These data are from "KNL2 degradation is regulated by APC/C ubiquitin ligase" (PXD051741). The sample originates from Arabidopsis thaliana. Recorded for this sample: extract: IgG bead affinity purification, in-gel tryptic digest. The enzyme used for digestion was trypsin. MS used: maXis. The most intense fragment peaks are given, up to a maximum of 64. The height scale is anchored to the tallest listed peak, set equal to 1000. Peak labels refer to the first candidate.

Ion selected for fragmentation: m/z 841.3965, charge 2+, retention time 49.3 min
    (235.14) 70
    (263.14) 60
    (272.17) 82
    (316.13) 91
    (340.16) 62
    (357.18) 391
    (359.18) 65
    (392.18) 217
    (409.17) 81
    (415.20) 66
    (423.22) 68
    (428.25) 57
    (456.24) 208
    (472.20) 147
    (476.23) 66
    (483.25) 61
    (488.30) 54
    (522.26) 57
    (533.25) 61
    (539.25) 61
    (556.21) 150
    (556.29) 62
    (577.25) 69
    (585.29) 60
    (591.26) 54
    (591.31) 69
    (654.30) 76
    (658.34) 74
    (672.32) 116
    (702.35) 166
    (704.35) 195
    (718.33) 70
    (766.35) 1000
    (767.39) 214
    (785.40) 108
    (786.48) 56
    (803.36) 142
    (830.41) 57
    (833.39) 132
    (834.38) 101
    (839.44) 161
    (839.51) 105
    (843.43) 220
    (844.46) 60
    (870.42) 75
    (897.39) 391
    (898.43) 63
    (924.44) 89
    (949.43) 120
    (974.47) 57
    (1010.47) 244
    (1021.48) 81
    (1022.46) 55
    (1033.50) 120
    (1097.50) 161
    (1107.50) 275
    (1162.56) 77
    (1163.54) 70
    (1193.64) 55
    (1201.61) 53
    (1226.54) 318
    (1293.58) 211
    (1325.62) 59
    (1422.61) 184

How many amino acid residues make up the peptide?
14 residues.

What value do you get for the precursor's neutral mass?
A neutral mass of 1680.778 Da follows from (m/z − 1.00728) × 2.

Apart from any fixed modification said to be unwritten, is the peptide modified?
The answer is yes: oxidation on M11 and oxidation on M13.

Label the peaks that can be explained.
| m/z | ion |
|---|---|
| 357.18 | b3 |
| 409.17 | y3 |
| 428.25 | a4 |
| 456.24 | b4 |
| 472.20 | int. DQVE |
| 556.21 | y4 |
| 585.29 | b5 |
| 672.32 | b6 |
| 702.35 | y6-CH4SO |
| 718.33 | y12-H2O²⁺ |
| 766.35 | y6 |
| 767.39 | b7-H2O |
| 785.40 | b7 |
| 833.39 | y7-CH4SO |
| 897.39 | y7 |
| 898.43 | b8-H2O |
| 1010.47 | y8 |
| 1033.50 | y9-CH4SO |
| 1097.50 | y9 |
| 1226.54 | y10 |
| 1325.62 | y11 |

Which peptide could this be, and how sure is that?
IDQVESLMPLM(ox)DM(ox)K
How sure: near certain